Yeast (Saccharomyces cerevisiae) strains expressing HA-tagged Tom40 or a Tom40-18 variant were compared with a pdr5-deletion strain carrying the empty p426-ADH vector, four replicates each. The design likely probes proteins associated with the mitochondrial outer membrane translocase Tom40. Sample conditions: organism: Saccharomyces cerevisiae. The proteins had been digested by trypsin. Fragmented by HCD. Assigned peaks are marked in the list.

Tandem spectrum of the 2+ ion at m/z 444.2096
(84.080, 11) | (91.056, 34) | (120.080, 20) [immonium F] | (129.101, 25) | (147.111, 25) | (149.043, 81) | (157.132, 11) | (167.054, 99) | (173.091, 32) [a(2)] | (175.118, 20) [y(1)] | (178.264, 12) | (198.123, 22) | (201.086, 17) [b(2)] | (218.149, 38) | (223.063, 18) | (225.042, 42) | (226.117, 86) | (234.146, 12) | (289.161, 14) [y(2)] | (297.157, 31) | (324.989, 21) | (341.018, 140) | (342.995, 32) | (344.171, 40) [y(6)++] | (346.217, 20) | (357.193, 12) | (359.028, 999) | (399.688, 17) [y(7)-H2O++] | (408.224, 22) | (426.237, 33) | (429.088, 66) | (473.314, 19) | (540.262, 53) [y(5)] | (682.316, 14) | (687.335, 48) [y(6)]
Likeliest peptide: AEFGGHNR
How sure: 90%
Elemental formula: C37H54N14O12; Monoisotopic mass: 886.4046 Da; Measured neutral mass: 886.405 Da; Residues whose order the peaks leave open: A1-E2, G4-H6